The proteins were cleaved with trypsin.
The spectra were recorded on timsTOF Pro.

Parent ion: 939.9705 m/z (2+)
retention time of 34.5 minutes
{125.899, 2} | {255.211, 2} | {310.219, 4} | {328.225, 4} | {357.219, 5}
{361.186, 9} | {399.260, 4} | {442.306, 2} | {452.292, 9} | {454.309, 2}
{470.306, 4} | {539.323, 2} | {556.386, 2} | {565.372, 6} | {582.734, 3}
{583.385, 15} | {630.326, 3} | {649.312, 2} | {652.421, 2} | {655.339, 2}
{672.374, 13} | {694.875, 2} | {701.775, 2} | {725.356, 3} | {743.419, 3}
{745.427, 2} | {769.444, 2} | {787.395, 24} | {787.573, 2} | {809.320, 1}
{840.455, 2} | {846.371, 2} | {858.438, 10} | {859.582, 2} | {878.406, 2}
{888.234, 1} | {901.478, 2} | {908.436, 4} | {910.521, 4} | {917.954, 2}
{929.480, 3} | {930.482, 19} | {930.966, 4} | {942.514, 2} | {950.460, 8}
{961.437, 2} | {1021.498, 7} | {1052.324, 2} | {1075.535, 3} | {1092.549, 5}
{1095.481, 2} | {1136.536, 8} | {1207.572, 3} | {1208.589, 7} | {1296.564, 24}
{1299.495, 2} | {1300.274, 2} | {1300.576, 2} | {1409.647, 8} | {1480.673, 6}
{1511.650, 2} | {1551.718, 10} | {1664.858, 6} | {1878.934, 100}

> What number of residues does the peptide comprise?
Its length is 17 residues.

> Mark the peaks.
  310.219 b3-H2O
  328.225 b3
  361.186 y3
  399.260 b4
  442.306 a5
  452.292 b5-H2O
  470.306 b5
  565.372 b6-H2O
  583.385 b6
  655.339 y6-NH3
  672.374 y6
  743.419 b7
  787.395 y7
  858.438 b8
  929.480 b9
  930.966 prec-H2O^2
  950.460 y8
  1021.498 y9
  1092.549 b10
  1136.536 y10
  1207.572 b11
  1296.564 y11
  1409.647 y12
  1480.673 y13
  1551.718 y14
  1878.934 prec

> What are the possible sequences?
LTLAALC(cam)DAYDPTIDAR
Assignment confidence: confident

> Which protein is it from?
EF-hand domain-containing protein (L914_10993, W2N6S7), residues 433 to 449; the same sequence is also encoded elsewhere (other genes: 1).

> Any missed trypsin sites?
None present.

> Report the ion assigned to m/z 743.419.
m/z: 743.419 | Ion: b7 | Description: the first 7 residues (LTLAALC), charge 1+

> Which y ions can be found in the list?
y3, y6, y7, y8, y9, y10, y11, y12, y13 and y14.